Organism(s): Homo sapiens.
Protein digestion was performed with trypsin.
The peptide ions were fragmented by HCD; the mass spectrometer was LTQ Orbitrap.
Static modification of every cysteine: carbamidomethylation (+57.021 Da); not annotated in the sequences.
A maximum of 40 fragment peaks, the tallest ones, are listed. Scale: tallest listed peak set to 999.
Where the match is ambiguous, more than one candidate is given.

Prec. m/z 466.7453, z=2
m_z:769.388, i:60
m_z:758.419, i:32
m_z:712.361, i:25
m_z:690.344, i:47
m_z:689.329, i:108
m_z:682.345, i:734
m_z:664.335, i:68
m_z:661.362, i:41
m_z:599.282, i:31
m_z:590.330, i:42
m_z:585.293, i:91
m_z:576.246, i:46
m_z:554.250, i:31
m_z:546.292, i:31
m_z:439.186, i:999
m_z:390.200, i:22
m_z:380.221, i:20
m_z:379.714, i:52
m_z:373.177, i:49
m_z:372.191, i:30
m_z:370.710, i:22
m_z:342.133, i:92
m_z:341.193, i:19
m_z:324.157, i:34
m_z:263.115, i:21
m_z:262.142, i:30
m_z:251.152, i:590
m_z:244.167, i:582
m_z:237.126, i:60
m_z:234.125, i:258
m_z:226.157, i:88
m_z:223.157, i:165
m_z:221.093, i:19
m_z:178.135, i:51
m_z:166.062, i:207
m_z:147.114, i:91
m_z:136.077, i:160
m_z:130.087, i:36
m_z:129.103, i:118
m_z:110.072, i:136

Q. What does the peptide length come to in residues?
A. Residue count: 8.

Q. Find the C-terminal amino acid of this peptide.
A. Lysine [K].

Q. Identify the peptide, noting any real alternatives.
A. LHPPEDPK
Match confidence: firm, 99%

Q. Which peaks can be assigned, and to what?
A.
ion	m/z
imm(H)	110.072
y1-H2O	129.103
y1-NH3	130.087
y1	147.114
a2	223.157
y2-H2O	226.157
y2	244.167
b2	251.152
int. PPE	324.157
int. PED	342.133
int. PPED	439.186
y5	585.293
y6-H2O	664.335
y6	682.345
b6	689.329